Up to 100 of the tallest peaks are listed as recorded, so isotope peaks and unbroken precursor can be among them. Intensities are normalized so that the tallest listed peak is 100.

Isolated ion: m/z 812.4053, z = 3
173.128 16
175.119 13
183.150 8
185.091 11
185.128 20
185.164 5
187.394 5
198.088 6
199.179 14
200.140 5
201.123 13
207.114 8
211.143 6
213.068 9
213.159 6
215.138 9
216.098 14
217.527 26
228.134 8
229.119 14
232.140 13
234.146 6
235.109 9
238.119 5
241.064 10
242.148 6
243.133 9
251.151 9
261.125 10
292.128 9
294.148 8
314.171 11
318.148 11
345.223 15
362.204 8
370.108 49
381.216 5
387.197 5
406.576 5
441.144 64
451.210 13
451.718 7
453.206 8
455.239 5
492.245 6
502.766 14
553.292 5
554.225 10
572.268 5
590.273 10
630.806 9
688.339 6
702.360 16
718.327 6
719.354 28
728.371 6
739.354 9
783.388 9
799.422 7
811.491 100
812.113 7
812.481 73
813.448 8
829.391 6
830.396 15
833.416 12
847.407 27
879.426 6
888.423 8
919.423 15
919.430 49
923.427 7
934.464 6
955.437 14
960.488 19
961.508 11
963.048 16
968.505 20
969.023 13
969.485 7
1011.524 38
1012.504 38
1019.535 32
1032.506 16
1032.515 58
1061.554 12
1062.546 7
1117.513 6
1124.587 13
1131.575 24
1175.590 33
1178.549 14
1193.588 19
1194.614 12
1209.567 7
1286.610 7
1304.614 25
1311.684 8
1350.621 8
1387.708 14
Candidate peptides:
  HLSDHLSELVENTLQDLEQSK, 99%
Elemental formula: C103H167N29O39
Bond coverage: 13 of 20
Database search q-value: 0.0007
Species: Danio rerio
Residues the ladder does not order: H1-L2, S3-D4, L6-E8, D16-E18, S20-K21
Marked peaks: 234.146 = y2, 251.151 = b2, 362.204 = y3, 451.210 = b8-H2O++, 453.206 = b4, 572.268 = b5-H2O, 590.273 = b5, 630.806 = b11++, 702.360 = y12++, 719.354 = y6, 829.391 = y7-H2O, 830.396 = y7-NH3, 847.407 = y7, 919.430 = b8, 960.488 = y8, 1032.515 = b9, 1061.554 = y9, 1131.575 = b10, 1175.590 = y10, 1286.610 = y11-H2O, 1304.614 = y11

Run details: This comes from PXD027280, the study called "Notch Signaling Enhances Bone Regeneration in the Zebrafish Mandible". Sample organism: Danio rerio. Protein digestion was performed with trypsin. The instrument used was Q Exactive HF. The software merged each recognised isotope cluster into one peak at charge 1.